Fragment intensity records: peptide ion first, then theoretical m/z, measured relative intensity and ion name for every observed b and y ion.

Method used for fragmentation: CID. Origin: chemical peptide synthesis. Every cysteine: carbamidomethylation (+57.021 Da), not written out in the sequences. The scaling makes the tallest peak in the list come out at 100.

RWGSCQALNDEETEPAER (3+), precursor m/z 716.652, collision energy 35
236.629 2 y4^2
304.162 2 y2
343.188 3 b2
375.199 2 y3
388.169 1 b6^2
400.209 1 b3
423.687 9 b7^2
472.251 98 y4
480.717 24 y8^2
487.241 2 b4
537.251 16 b9^2
538.231 3 y9^2
595.252 24 y10^2
601.294 30 y5
647.272 2 b5
651.794 9 y11^2
659.286 32 b11^2
687.313 7 y12^2
702.342 42 y6
723.807 5 b12^2
751.342 2 y13^2
774.331 34 b13^2
775.330 8 b6
831.384 32 y7
838.852 100 b14^2
846.368 14 b7
874.873 2 y15^2
887.378 2 b15^2
922.897 3 b16^2
959.452 19 b8
960.427 18 y8
987.418 16 b17^2
1073.495 5 b9
1075.454 11 y9
1188.521 3 b10
1189.497 14 y10
1302.581 2 y11
1317.564 3 b11
1446.607 1 b12

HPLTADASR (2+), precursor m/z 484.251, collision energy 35
235.119 56 b2
333.188 19 y3
415.722 100 y8^2
620.300 25 y6
635.315 12 b6
733.384 69 y7
830.437 38 y8

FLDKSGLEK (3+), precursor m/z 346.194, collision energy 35
147.113 2 y1
261.160 12 b2
267.150 2 y5^2
324.671 1 b6^2
331.198 8 y6^2
389.239 100 y3
445.253 37 y8^2
446.261 21 y4
533.293 4 y5

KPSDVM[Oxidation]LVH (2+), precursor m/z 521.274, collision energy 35
156.077 38 y1
226.155 18 b2
255.145 9 y2
337.663 2 b6^2
365.184 4 y6^2
368.229 4 y3
394.205 4 b7^2
428.214 20 b4
443.739 4 b8^2
457.226 79 y8^2
515.265 11 y4
527.282 2 b5
614.333 18 y5
674.318 7 b6
729.360 7 y6
787.402 12 b7
816.392 16 y7
886.470 100 b8
913.445 36 y8

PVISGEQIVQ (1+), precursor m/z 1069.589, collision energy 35
487.287 3 y4
583.309 8 b6
711.367 19 b7
760.384 5 y7
824.451 56 b8
873.468 5 y8
923.520 100 b9

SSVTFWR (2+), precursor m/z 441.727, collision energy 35
175.119 23 y1
274.140 10 b3
354.695 32 y5^2
361.198 20 y2
375.187 22 b4
398.211 4 y6^2
508.267 43 y3
522.256 6 b5
609.314 100 y4
708.383 55 y5
795.415 1 y6

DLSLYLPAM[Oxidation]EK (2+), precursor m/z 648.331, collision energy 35
229.118 6 b2
276.155 1 y2
316.150 9 b3
423.191 3 y3
429.234 11 b4
434.218 3 y7^2
490.760 2 y8^2
494.228 2 y4
534.276 17 y9^2
590.818 2 y10^2
591.281 100 y5
592.298 60 b5
704.365 63 y6
705.382 79 b6
802.435 1 b7
867.428 78 y7
873.472 2 b8
980.512 12 y8
1020.507 3 b9
1067.544 14 y9
1149.550 1 b10